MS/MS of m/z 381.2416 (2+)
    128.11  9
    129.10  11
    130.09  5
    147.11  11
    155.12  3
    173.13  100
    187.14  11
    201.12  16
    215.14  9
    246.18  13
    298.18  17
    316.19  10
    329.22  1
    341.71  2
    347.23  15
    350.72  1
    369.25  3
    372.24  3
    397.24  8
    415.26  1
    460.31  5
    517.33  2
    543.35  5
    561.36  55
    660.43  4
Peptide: TVTLTVK
Assignment confidence: high
Modified residues: none | Molecular formula: C34H64N8O11 | Monoisotopic mass: 760.4695 Da | Cleavages seen: 6 of 6 | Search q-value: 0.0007 | Protein match: Copper-binding protein (THSYN_08140, A0A2K8U5R4) | Neutral mass: 760.469 Da
Ions assigned: y1-H2O = 129.10; y1-NH3 = 130.09; y1 = 147.11; a2 = 173.13; internal-TL-CO = 187.14; b2 = 201.12; internal-TL = 215.14; y2 = 246.18; internal-TLT-H2O = 298.18; internal-TLT = 316.19; y3-H2O = 329.22; y3 = 347.23; precursor-H2O^2 = 372.24; b4-H2O = 397.24; b4 = 415.26; y4 = 460.31; y5-H2O = 543.35; y5 = 561.36; y6 = 660.43

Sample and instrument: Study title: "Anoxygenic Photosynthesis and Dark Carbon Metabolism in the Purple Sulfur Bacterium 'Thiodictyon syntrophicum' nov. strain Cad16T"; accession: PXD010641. The analysed material came from Candidatus Thiodictyon syntrophicum str. Cad16. Cell pellets lysed in sodium deoxycholate, sonicated, digested with iST kit; nanoLC C18 column, Q Exactive DDA, label-free quantification with MaxQuant. Conditions of this sample: strain: Cad16T; genome: GCA_002813775.1; material: cells from in situ dialysis bag culture; medium: autotrophic Pfennig's medium II; setting: Lake Cadagno chemocline, in situ. enzyme=trypsin. Mass spectrometer: Q Exactive. Fragmentation method: HCD.